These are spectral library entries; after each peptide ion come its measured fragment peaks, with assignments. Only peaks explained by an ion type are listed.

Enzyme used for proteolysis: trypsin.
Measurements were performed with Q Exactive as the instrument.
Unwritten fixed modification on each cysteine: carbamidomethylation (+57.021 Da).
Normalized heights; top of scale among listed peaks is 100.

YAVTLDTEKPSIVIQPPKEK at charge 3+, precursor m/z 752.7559
• 173.129,2 (int(VT-CO))
• 183.113,3 (int(VT-H2O))
• 187.144,3 (int(TL-CO))
• 201.123,7 (int(VT))
• 207.113,30 (a2)
• 215.138,2 (int(TL))
• 226.155,4 (int(KP))
• 229.118,1 (int(LD))
• 231.099,2 (int(TE))
• 235.108,34 (b2)
• 242.150,12 (y4-H2O^2+)
• 258.145,3 (y2-H2O)
• 280.166,2 (int(PSI-H2O))
• 298.176,2 (int(PSI))
• 312.156,2 (int(TLD-H2O))
• 323.208,10 (int(PPK))
• 330.166,2 (int(TLD))
• 334.176,5 (b3)
• 341.220,1 (int(VIQ))
• 355.198,3 (y6-NH3^2+)
• 397.245,3 (int(PSIV))
• 404.253,2 (y3)
• 417.213,2 (b4-H2O)
• 435.221,2 (b4)
• 452.252,2 (int(PPKE))
• 501.305,10 (y4)
• 580.346,8 (y5-H2O)
• 598.356,100 (y5)
• 618.371,2 (y11^2+)
• 638.385,1 (int(PSIVIQ))
• 682.420,2 (y12^2+)
• 708.405,9 (y6-H2O)
• 726.416,3 (y6)
• 839.500,10 (y7)
• 911.521,3 (y16^2+)
• 938.564,12 (y8)
• 1235.735,76 (y11)
• 1417.747,5 (b13)
• 1593.919,4 (y14)
• 1923.083,29 (y17)
Posterior probability: 99%

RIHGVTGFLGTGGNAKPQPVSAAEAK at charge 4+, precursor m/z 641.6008
• 186.088,4 (int(NA))
• 197.129,9 (int(PV))
• 200.139,3 (y2-H2O)
• 218.150,12 (y2)
• 226.118,8 (int(PQ))
• 240.135,2 (int(GVT-H2O))
• 258.145,7 (int(GVT))
• 329.183,3 (y3-H2O)
• 332.698,4 (b6^2+)
• 347.193,4 (y3)
• 407.251,8 (b3)
• 418.231,2 (y4)
• 464.274,17 (b4)
• 489.269,2 (y5)
• 519.798,2 (b10^2+)
• 535.347,20 (a5)
• 555.276,3 (int(PVSAAE))
• 563.342,16 (b5)
• 576.300,19 (y6)
• 646.383,9 (b6-H2O)
• 693.416,5 (a7)
• 703.400,22 (b7-H2O)
• 721.412,93 (b7)
• 772.421,45 (y8)
• 782.907,7 (y17-H2O^2+)
• 840.485,93 (a8)
• 848.456,7 (y18^2+)
• 868.480,99 (b8)
• 883.450,2 (y9-NH3)
• 953.567,15 (a9)
• 979.523,2 (y10-H2O)
• 981.559,12 (b9)
• 997.535,100 (y10)
• 1038.590,11 (b10)
• 1125.625,6 (y11)
• 1367.724,7 (b14)
• 1424.744,21 (y15)
• 1525.799,9 (y16)
• 1565.804,4 (y17-NH3)
• 1582.817,52 (y17)
Posterior probability: 99%

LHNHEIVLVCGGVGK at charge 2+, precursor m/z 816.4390
• 129.103,40 (y1-H2O)
• 147.113,9 (y1)
• 186.124,11 (y2-H2O)
• 204.134,58 (y2)
• 251.151,83 (b2)
• 252.110,34 (int(HN))
• 275.081,12 (int(CGG))
• 303.203,12 (y3)
• 360.225,8 (y4)
• 365.194,36 (b3)
• 381.154,12 (int(NHE))
• 417.246,35 (y5)
• 494.236,17 (int(NHEI))
• 577.277,100 (y6)
• 631.295,60 (b5)
• 676.346,42 (y7)
• 744.381,46 (b6)
• 759.900,16 (y14^2+)
• 789.430,56 (y8)
• 843.446,95 (b7)
• 888.500,60 (y9)
• 956.532,66 (b8)
• 1001.586,27 (y10)
• 1055.606,22 (b9)
• 1130.625,37 (y11)
• 1329.672,28 (b12)
• 1381.736,16 (y13)
Posterior probability: 99%